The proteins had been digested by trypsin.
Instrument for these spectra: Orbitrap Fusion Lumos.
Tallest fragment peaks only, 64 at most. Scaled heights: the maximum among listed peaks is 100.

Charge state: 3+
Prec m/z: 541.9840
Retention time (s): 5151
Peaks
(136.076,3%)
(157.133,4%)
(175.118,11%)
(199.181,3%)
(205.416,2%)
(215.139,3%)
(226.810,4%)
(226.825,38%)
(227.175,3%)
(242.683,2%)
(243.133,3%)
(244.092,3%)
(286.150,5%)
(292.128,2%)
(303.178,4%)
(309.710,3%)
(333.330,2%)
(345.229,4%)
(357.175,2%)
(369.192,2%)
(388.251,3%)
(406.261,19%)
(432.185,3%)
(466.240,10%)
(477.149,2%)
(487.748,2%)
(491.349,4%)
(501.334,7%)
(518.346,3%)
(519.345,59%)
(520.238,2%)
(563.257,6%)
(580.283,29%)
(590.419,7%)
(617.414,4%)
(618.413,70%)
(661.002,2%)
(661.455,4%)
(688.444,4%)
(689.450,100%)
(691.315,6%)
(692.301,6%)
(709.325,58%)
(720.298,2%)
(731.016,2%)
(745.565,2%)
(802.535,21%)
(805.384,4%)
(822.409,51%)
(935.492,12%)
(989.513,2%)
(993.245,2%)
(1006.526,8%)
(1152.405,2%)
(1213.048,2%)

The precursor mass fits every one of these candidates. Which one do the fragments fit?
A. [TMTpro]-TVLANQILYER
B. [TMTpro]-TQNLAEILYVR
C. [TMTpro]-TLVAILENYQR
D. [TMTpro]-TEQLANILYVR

(C)

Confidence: 99%
What each peak is: 136.076 (immonium Y); 175.118 (y1); 199.181 (internal IL-CO); 215.139 (internal LE-CO); 227.175 (internal IL); 243.133 (internal LE); 244.092 (internal EN); 286.150 (y2-NH3); 292.128 (internal YQ); 303.178 (y2); 357.175 (internal LEN); 406.261 (b1); 466.240 (y3); 491.349 (a2); 501.334 (b2-H2O); 519.345 (b2); 520.238 (internal LENY); 563.257 (y4-NH3); 580.283 (y4); 590.419 (a3); 618.413 (b3); 661.455 (a4); 689.450 (b4); 691.315 (y5-H2O); 692.301 (y5-NH3); 709.325 (y5); 802.535 (b5); 805.384 (y6-NH3); 822.409 (y6); 935.492 (y7); 1006.526 (y8)